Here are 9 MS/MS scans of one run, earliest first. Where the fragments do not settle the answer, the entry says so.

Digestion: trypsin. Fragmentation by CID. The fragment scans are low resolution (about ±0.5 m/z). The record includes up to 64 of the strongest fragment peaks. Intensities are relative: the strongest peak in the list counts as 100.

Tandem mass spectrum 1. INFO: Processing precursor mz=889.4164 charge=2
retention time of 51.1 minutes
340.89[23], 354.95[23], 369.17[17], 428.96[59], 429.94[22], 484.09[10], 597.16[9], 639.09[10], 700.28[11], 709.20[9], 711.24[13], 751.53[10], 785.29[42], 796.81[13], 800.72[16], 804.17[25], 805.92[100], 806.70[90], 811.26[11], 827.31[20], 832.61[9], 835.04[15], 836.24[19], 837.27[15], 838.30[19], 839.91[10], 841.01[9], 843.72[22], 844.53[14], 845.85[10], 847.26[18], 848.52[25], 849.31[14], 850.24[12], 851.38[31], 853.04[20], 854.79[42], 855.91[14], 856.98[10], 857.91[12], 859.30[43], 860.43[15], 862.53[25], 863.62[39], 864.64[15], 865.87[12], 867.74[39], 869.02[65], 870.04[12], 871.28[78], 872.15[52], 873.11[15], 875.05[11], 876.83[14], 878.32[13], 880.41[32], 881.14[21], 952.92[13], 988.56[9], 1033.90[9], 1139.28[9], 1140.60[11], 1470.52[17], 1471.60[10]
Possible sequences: {"[Carbamidomethyl]-LHTDDELNWLDHGR": "long shot", "LH[Carbamidomethyl]TDDELNWLDHGR": "long shot"}
Too few site-determining ions to place the modification firmly.
Peak annotations for the first candidate:
m/z 880.41: prec-H2O++
m/z 369.17: y3
m/z 1470.52: y12
m/z 1471.60: y12 13C
m/z 639.09: b5
m/z 484.09: y4
m/z 597.16: y5

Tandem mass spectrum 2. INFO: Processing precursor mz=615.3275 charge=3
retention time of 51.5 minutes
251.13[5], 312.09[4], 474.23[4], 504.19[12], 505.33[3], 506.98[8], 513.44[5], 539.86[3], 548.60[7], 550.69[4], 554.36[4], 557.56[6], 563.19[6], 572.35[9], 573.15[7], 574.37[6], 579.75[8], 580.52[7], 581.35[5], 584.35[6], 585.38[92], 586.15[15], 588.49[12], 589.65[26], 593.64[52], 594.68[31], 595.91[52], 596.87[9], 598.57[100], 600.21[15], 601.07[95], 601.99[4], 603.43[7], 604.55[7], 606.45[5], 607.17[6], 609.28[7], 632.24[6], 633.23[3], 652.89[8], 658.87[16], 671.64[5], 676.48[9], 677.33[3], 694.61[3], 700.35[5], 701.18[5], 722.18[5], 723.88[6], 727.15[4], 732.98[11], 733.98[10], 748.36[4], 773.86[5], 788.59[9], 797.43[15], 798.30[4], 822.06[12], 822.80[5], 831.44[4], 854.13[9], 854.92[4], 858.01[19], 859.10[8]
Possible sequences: no reliable match

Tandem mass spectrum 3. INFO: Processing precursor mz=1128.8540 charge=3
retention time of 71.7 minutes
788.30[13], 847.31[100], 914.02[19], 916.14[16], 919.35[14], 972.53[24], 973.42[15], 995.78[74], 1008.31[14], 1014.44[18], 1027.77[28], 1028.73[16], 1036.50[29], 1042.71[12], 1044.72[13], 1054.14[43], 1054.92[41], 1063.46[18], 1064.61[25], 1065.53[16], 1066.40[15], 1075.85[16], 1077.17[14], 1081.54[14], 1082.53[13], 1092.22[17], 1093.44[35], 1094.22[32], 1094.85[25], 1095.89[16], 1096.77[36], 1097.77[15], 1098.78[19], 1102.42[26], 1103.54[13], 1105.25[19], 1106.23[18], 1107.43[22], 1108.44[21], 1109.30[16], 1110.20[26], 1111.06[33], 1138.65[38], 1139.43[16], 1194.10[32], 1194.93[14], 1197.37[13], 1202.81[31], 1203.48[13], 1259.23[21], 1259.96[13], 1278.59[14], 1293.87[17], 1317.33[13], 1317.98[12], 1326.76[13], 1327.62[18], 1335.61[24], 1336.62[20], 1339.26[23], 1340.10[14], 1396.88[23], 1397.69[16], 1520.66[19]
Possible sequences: {"ESESC[Carbamidomethyl]DC[Carbamidomethyl]LQGFQLTH[Carbamidomethyl]SLGGGTGSGMGTLLISK": "toss-up", "ESESC[Carbamidomethyl]DC[Carbamidomethyl]LQGFQLTHSLGGGTGSGM[Carbamidomethyl]GTLLISK": "long shot"}
Too few site-determining ions to place the modification firmly.
Peak annotations for the first candidate:
m/z 1054.14: b18++
m/z 1138.65: y23++
m/z 1111.06: b20++
m/z 1202.81: y24++
m/z 1036.50: y21++
m/z 1110.20: y22++
m/z 1335.61: y15
m/z 972.53: y20++
m/z 1339.26: y26++
m/z 1396.88: y27++
m/z 1259.23: y25++
m/z 1336.62: y15 13C
m/z 1063.46: y11
m/z 1327.62: b25++
m/z 916.14: y19++
m/z 1278.59: y14
m/z 919.35: y9

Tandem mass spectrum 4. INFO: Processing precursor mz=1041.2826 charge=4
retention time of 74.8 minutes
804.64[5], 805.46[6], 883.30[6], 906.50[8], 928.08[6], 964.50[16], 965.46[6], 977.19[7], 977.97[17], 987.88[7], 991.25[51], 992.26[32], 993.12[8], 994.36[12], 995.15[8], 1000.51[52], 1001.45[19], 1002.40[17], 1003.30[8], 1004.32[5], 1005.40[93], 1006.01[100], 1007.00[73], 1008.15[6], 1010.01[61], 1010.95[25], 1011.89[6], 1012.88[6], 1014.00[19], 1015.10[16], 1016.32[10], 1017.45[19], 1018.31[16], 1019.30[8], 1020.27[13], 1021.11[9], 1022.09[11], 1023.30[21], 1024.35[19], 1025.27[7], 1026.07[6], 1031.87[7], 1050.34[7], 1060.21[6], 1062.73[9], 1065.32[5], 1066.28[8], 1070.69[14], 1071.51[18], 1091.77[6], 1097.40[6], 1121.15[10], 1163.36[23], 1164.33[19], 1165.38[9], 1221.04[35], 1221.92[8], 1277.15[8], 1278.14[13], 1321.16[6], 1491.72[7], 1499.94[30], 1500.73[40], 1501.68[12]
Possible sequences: {"C[Carbamidomethyl]RC[Carbamidomethyl]TNTISGIPFNSISLVNVYRPGVHC[Carbamidomethyl]ADVEVIATLK with an M+1 precursor": "likely", "C[Carbamidomethyl]RC[Carbamidomethyl]TNTISGIPFNSISLVN[Deamidated]VYRPGVHC[Carbamidomethyl]ADVEVIATLK": "long shot"}
The extra dalton could be deamidation or an isotope peak.
Peak annotations for the first candidate:
m/z 1000.51: y27+++
m/z 1221.04: y22++
m/z 1499.94: y27++
m/z 1163.36: b10
m/z 1014.00: y18++
m/z 1164.33: b10 13C
m/z 1071.51: y19++
m/z 964.50: y17++
m/z 906.50: b7
m/z 1050.34: b9

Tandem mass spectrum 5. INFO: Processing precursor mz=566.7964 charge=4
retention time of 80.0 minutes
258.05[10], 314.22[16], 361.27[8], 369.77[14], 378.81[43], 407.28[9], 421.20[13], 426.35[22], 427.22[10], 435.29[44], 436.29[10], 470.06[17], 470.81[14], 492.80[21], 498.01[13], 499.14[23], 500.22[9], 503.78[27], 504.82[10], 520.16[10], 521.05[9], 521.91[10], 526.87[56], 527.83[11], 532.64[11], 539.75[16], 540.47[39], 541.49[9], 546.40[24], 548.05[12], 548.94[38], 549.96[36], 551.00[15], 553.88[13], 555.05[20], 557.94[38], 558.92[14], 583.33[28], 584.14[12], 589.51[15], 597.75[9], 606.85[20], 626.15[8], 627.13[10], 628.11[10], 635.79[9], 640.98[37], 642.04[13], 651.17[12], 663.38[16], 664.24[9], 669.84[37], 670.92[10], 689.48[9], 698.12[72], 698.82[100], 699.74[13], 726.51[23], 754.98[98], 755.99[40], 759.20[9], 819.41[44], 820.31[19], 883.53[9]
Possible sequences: {"TRLQQELDDLLVD[Carbamidomethyl]LDHQR": "toss-up", "TRLQQELDDLLVDLDH[Carbamidomethyl]QR": "long shot", "TRLQQELDDLLVDLD[Carbamidomethyl]HQR": "long shot"}
Too few site-determining ions to place the modification firmly.
Peak annotations for the first candidate:
m/z 698.82: y11++
m/z 754.98: y12++
m/z 526.87: y8++
m/z 819.41: y13++
m/z 435.29: b7++
m/z 378.81: b6++
m/z 640.98: y10++
m/z 669.84: y16+++
m/z 583.33: y9++
m/z 499.14: b4
m/z 492.80: b8++
m/z 555.05: y4
m/z 606.85: b10++
m/z 314.22: b5++
m/z 663.38: b11++
m/z 651.17: y5-NH3
m/z 627.13: b5
m/z 258.05: b2
m/z 883.53: y14++
m/z 500.22: b4 13C

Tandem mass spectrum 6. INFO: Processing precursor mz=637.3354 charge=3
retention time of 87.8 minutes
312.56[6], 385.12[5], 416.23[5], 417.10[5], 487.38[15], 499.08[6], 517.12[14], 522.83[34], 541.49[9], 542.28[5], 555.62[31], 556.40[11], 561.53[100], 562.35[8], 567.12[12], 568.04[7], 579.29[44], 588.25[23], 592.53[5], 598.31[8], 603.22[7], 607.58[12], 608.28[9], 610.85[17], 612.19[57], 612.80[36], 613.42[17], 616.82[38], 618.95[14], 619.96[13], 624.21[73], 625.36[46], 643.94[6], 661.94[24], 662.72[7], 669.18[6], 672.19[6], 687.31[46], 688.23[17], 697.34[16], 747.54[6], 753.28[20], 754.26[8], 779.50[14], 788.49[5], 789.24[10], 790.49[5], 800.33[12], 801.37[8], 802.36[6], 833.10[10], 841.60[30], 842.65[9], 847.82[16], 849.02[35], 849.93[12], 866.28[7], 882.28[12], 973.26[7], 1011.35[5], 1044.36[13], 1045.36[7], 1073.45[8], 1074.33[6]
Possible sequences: {"NVFDEAILAALEPPE[Carbamidomethyl]PK": "long shot"}
Peak annotations:
m/z 561.53: y10++
m/z 624.21: y5
m/z 579.29: b11++
m/z 849.02: y15++
m/z 522.83: b10++
m/z 753.28: y6
m/z 487.38: b9++
m/z 1044.36: b10
m/z 882.28: b16++
m/z 789.24: b7
m/z 754.26: y6 13C
m/z 866.28: y7
m/z 1045.36: b10 13C
m/z 973.26: b9
m/z 312.56: y5++
m/z 643.94: b12++

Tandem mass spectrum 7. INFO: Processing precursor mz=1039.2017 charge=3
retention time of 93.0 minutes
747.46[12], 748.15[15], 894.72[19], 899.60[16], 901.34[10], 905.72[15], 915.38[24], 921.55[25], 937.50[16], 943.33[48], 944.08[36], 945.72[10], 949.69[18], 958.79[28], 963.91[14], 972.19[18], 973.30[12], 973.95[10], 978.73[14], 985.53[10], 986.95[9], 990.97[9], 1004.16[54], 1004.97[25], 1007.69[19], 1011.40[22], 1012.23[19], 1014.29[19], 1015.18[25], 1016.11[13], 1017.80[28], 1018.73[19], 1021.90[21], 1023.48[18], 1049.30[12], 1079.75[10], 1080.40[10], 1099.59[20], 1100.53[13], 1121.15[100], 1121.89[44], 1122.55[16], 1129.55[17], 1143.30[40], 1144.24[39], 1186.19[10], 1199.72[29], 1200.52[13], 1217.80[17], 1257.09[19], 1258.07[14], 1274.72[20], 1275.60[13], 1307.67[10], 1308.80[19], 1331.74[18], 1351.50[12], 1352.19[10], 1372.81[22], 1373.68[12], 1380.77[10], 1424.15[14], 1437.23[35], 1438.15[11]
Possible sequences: {"LEGDSTDLSDQIAELQAQIAELKM[Carbamidomethyl]QLAK": "long shot", "LEGDSTDLSDQIAE[Carbamidomethyl]LQAQIAELKMQLAK": "long shot", "LEGDSTDLSDQIAELQAQIAE[Carbamidomethyl]LKMQLAK": "long shot"}
Too few site-determining ions to place the modification firmly.
Peak annotations for the first candidate:
m/z 1143.30: y20++
m/z 1437.23: y26++
m/z 1199.72: y21++
m/z 921.55: y16++
m/z 1099.59: y19++
m/z 1274.72: b12
m/z 1257.09: y22++
m/z 1275.60: b12 13C
m/z 1351.50: y24++
m/z 1307.67: y23++

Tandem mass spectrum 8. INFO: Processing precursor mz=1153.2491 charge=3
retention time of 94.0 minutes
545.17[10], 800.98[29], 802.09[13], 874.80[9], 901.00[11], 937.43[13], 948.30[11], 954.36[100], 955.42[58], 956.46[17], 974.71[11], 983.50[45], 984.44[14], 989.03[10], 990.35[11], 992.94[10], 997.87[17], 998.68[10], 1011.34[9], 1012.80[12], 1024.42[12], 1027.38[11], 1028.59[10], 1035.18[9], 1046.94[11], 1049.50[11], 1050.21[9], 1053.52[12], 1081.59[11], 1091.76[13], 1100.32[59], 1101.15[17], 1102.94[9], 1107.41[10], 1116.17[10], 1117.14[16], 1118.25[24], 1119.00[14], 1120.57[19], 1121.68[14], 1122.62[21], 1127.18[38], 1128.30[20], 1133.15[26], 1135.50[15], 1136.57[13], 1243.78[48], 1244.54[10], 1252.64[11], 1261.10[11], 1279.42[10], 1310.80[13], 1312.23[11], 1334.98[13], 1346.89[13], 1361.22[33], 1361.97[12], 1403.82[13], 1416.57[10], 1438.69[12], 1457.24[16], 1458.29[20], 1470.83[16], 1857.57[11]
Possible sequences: {"AATAPLLEAVDNLSAFASN[Deamidated]PEFSSVPAQISPEGR": "toss-up", "AATAPLLEAVDN[Deamidated]LSAFASNPEFSSVPAQISPEGR": "long shot"}
Too few site-determining ions to place the modification firmly.
Peak annotations for the first candidate:
m/z 954.36: y9
m/z 955.42: y9 13C
m/z 1243.78: b25-H2O++
m/z 800.98: y15++
m/z 1122.62: y11-H2O
m/z 1457.24: b29++
m/z 1310.80: y25++
m/z 1053.52: y10
m/z 1261.10: y24++
m/z 1046.94: y20++
m/z 1116.17: b22++
m/z 545.17: y5
m/z 1011.34: y19++

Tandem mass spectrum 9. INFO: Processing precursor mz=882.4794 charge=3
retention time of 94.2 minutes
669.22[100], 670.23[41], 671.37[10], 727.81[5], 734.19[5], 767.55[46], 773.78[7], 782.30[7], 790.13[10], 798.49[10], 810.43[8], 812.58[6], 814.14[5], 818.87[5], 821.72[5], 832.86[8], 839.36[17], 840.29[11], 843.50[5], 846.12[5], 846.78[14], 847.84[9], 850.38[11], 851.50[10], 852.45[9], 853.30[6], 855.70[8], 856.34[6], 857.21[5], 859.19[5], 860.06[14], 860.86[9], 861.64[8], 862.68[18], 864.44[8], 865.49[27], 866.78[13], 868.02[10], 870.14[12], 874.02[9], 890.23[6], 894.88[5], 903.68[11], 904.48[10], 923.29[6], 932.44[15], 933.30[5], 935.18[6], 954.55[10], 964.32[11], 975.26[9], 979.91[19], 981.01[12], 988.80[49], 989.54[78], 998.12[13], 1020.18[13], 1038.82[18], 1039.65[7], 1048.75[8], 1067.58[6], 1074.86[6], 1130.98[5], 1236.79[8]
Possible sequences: {"ELKN[Deamidated]GSLFEADFILLDGIPANVIR": "toss-up"}
Peak annotations:
m/z 669.22: y6
m/z 988.80: b18++
m/z 670.23: y6 13C
m/z 839.36: y8
m/z 932.44: b17++
m/z 846.78: b15++
m/z 840.29: y8 13C
m/z 954.55: y9
m/z 790.13: b14++
m/z 1067.58: y10
m/z 814.14: y15++